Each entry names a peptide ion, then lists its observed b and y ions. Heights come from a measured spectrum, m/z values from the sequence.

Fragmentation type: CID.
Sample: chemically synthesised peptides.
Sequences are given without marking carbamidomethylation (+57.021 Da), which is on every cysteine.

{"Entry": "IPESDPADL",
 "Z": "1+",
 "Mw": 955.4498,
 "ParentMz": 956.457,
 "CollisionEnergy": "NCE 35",
 "mz_values": [318.166, 340.187, 415.219, 427.219, 530.246, 542.246, 617.278, 639.298, 710.336, 746.320, 825.362, 843.373],
 "intensity_values": [1, 3, 28, 2, 4, 100, 4, 1, 16, 3, 99, 37],
 "annotation": ["y_3+", "b_3+", "y_4+", "b_4+", "y_5+", "b_5+", "y_6+", "b_6+", "b_7+", "y_7+", "b_8+", "y_8+"]}

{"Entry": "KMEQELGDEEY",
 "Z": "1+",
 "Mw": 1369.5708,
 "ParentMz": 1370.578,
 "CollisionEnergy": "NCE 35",
 "mz_values": [389.185, 440.166, 517.244, 555.193, 612.215, 646.286, 725.299, 759.371, 816.392, 854.341, 931.419, 982.400, 1060.462, 1111.443, 1189.504, 1242.483],
 "intensity_values": [1, 1, 3, 1, 2, 12, 5, 26, 10, 2, 100, 8, 43, 3, 91, 4],
 "annotation": ["b_3+", "y_3+", "b_4+", "y_4+", "y_5+", "b_5+", "y_6+", "b_6+", "b_7+", "y_7+", "b_8+", "y_8+", "b_9+", "y_9+", "b_10+", "y_10+"]}

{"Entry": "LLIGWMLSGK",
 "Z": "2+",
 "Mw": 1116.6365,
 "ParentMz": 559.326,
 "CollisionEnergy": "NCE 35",
 "mz_values": [204.134, 227.175, 268.149, 291.166, 340.259, 361.189, 397.281, 404.250, 446.241, 502.784, 535.291, 583.360, 714.401, 721.370, 778.392, 827.485, 891.476, 914.517, 971.538, 1004.560],
 "intensity_values": [2, 33, 1, 11, 9, 1, 4, 5, 27, 3, 10, 5, 6, 14, 55, 11, 100, 4, 1, 3],
 "annotation": ["y_2+", "b_2+", "y_5++", "y_3+", "b_3+", "y_6++", "b_4+", "y_4+", "y_8++", "y_9++", "y_5+", "b_5+", "b_6+", "y_6+", "y_7+", "b_7+", "y_8+", "b_8+", "b_9+", "y_9+"]}

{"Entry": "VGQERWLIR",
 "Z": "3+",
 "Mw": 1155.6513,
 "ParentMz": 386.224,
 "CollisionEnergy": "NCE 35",
 "mz_values": [144.605, 157.097, 175.119, 201.147, 285.156, 285.653, 288.203, 294.187, 372.237, 378.693, 401.287, 414.198, 435.235, 436.759, 500.788, 529.299, 570.299, 587.366, 743.468, 756.379, 869.463, 982.547],
 "intensity_values": [1, 5, 1, 1, 3, 3, 5, 1, 5, 1, 3, 1, 2, 16, 56, 100, 1, 2, 1, 1, 1, 1],
 "annotation": ["y_2++", "b_2+", "y_1+", "y_3++", "b_3+", "b_5++", "y_2+", "y_4++", "y_5++", "b_6++", "y_3+", "b_4+", "b_7++", "y_6++", "y_7++", "y_8++", "b_5+", "y_4+", "y_5+", "b_6+", "b_7+", "b_8+"]}